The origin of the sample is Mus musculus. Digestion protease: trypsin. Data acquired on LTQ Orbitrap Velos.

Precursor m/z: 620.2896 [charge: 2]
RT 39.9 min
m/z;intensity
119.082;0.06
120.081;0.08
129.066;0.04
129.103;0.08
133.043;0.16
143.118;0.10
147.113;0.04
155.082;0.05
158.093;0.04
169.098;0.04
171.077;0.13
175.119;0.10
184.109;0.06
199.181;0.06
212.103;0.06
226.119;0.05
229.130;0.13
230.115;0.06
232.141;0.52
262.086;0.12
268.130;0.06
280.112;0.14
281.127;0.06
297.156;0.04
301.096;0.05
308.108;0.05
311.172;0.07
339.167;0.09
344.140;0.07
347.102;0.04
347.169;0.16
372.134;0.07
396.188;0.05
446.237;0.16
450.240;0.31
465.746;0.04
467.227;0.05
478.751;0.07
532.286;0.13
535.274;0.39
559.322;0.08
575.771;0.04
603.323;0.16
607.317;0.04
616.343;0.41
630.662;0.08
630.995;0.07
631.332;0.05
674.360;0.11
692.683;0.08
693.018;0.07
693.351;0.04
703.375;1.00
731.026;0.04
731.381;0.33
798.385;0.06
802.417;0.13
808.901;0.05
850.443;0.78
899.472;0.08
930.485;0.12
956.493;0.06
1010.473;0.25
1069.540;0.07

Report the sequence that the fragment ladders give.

From precursor m/z 620.2896 and charge 2+, the neutral mass comes to 1238.565 Da.

y ladder (C-terminus first), start = water + proton (19.018):
y1 175.119: +156.101 = R
y2 232.141: +57.022 = G
y3 347.169: +115.028 = a gap consistent with D
y4 446.237: +99.068 = V
y5 559.322: +113.085 = L/I
y6 616.343: +57.021 = G
y7 703.375: +87.032 = S
y8 850.443: +147.068 = F
y9 1010.473: +160.030 = C(+57.02)
From the final y ion to the full peptide (MH+): 229.10 = possibly Q + T (order not shown)

b ladder as read from the N-terminus, with a proton (1.007) as the base:
b ion 129.066: +128.059 = possibly Q, or A + G (order not shown)
b ion 230.115: +101.049 = T

Combined: [128.059 Da]TC(+57.02)FSGLV[115.028 Da]GR. These steps give only the mass of each gap. L = Leu or Ile.

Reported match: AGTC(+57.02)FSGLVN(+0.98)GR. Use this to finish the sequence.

128.059 = AG (calculated 128.059)
115.028 = N(+0.98) (calculated 115.027)
Peptide mass: 1238.571 Da (calculated).

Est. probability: 99%
Assigned peaks: {"120.081": "immonium F", "129.066": "b(2)", "133.043": "immonium C(cam)", "158.093": "y(1)-NH3", "175.119": "y(1)", "212.103": "b(3)-H2O", "230.115": "b(3)", "232.141": "y(2)", "262.086": "TC(+57.02) internal", "280.112": "C(+57.02)F-CO internal", "308.108": "C(+57.02)F internal", "347.169": "y(3)", "372.134": "b(4)-H2O", "446.237": "y(4)", "559.322": "y(5)", "575.771": "y(11)-H2O 2+", "616.343": "y(6)", "703.375": "y(7)", "850.443": "y(8)", "1010.473": "y(9)"}